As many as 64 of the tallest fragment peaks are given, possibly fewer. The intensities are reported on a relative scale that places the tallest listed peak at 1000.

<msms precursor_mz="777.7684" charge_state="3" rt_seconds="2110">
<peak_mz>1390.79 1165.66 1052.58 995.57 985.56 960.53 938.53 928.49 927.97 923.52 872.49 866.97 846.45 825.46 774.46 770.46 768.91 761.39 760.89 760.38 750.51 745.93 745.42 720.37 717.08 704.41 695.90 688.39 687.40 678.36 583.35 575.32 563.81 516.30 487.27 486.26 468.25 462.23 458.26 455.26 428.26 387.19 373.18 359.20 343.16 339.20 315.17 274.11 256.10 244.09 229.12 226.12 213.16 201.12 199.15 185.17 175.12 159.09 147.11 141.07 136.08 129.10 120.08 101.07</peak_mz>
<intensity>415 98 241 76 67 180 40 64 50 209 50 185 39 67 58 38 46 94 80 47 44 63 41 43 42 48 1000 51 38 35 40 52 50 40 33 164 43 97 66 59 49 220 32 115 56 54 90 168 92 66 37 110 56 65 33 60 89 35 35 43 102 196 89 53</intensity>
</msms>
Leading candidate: GTDIVLGEGVPQLGGLHIIGTER
Posterior probability: 99%
Mods: none | Calculated monoisotopic mass: 2330.2594 Da | Protein's organism: Acididesulfobacillus acetoxydans | Order taken from the database: G1-D3, G7-G9, P11-Q12, G20-E22
Assignments: {"101.07": "imm. Q", "141.07": "b2-H2O", "175.12": "y1", "185.17": "internal-IV-CO", "201.12": "internal-DI-CO", "213.16": "internal-IV", "226.12": "internal-PQ", "229.12": "internal-DI", "244.09": "internal-GEG", "256.10": "b3-H2O", "274.11": "b3", "339.20": "internal-PQL", "343.16": "internal-GEGV", "359.20": "a4", "387.19": "b4", "458.26": "a5", "462.23": "y4", "468.25": "b5-H2O", "486.26": "b5", "575.32": "y5", "583.35": "y11++", "688.39": "y6", "695.90": "y13++", "745.42": "y14++", "825.46": "y7", "866.97": "y17++", "923.52": "y18++", "938.53": "y8", "995.57": "y9", "1052.58": "y10", "1165.66": "y11", "1390.79": "y13"}

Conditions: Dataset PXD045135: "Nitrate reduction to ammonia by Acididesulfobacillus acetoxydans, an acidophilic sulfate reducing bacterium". Organism: Acididesulfobacillus acetoxydans. Experimental condition: strain: DSM 29876; material: cells; medium: anoxic basal medium with glycerol and yeast extract; time: mid-exponential phase; treatment: nitrate as electron acceptor (20 mM nitrate). The sample was digested using trypsin. These are HCD spectra acquired on Orbitrap Exploris 480.